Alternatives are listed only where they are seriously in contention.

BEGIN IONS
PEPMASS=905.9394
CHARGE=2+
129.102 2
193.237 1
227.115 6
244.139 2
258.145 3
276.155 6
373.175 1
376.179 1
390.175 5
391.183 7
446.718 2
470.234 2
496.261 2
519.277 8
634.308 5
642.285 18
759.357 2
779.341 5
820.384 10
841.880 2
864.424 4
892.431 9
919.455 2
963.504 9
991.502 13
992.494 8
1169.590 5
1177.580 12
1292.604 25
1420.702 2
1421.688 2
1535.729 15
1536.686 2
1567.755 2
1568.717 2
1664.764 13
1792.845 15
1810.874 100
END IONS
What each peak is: 276.155 y2+ | 391.183 y3+ | 519.277 y4+ | 634.308 y5+ | 820.384 y6+ | 919.455 y7+ | 1169.590 y9+ | 1567.755 y13+ | 244.139 b2+ | 470.234 b4+ | 642.285 b6+ | 779.341 b7+ | 390.175 b7++ | 892.431 b8+ | 446.718 b8++ | 991.502 b9+ | 496.261 b9++ | 1177.580 b10+ | 1292.604 b11+ | 1420.702 b12+ | 1535.729 b13+ | 1664.764 b14+ | 129.102 y1-H2O+ | 258.145 y2-H2O+ | 373.175 y3-H2O+ | 227.115 b2-NH3+ | 759.357 b13-H2O++ | 963.504 a9+ | 1810.874 prec+
Candidate: SRPEGDHLVWDKDEK
Posterior probability: 99%
Lower-ranked matches: none close
PTMs: none
Molecular formula: C78H119N23O27
Share of listed intensity explained: 89%
Backbone bonds with an ion: 11 of 14
From protein: SUMO-activating enzyme subunit (LOC113497701, A0A7E5VY37)
Measured neutral mass: 1809.864 Da

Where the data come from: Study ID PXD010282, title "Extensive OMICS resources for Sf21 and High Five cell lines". The study's record names Spodoptera frugiperda and Trichoplusia ni. Sample conditions: strain: High Five; material: cells; extract: tryptic peptides, high pH reversed-phase prefractionated; method: MaxQuant Andromeda peak list, HCD FTMS. Protein digestion was performed with trypsin. Note that fragments of known charge are reported as if singly charged.